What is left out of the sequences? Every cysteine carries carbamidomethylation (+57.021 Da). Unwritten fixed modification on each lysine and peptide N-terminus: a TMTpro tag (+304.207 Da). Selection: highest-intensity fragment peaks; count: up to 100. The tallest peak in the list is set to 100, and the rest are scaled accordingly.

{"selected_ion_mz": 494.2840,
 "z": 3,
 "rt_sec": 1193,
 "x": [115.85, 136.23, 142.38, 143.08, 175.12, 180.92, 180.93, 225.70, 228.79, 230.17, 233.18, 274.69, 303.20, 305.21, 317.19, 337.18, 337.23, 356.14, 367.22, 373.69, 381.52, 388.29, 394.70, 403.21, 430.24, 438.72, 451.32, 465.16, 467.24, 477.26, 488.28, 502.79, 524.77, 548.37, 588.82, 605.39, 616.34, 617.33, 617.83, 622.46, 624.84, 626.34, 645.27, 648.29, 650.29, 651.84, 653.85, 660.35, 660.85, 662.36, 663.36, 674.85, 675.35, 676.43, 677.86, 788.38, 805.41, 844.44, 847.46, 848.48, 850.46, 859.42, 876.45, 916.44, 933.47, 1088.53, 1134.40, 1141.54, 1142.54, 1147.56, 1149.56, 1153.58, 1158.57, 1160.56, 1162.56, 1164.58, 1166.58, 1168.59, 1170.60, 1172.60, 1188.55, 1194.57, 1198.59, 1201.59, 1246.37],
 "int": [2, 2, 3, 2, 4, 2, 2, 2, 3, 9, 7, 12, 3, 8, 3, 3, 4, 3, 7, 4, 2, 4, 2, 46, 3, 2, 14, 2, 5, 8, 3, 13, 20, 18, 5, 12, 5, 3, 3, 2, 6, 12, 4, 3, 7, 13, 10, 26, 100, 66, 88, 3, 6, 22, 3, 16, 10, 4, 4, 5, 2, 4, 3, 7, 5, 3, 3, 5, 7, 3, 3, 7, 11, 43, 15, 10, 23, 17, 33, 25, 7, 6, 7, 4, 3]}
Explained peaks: y1 = 451.32, y2 = 548.37, y2^2 = 274.69, y3 = 605.39, y3^2 = 303.20, y4 = 676.43, y6 = 848.48, y7^2 = 502.79, b2 = 477.26, b3^2 = 317.19, b5 = 805.41, b5^2 = 403.21, b6 = 876.45, b6^2 = 438.72, b7 = 933.47, b7^2 = 467.24, b3-17 = 616.34, b4-17^2 = 337.18, b5-17 = 788.38, b5-17^2 = 394.70, b6-17 = 859.42, b7-17 = 916.44, precursor-18^3 = 488.28, cleaved tag = 305.21
Proposed peptide: GDRGDAGPK
How sure: high, 99%
Elemental formula: C50[13C]14H107N15[15N]4O20; Monoisotopic mass: 1479.8291 Da; Protein: Collagen alpha-1(I) chain (COL1A1, P02452); Residues: 743-751; Neutral mass: 1479.830 Da; Order not shown by the fragments: G1-D2, G4-D5

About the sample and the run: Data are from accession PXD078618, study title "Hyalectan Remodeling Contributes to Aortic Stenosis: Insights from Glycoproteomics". Source organism: Homo sapiens. The sample: material: aortic valve leaflet; extract: guanidine HCl extract, glycopeptide enriched (HILIC-Z); multiplexed groups: control valve, noncalcified and calcified regions of diseased valve, pooled reference. Digestion protease: trypsin. The measurements used Orbitrap Ascend as the mass spectrometer and HCD for fragmentation.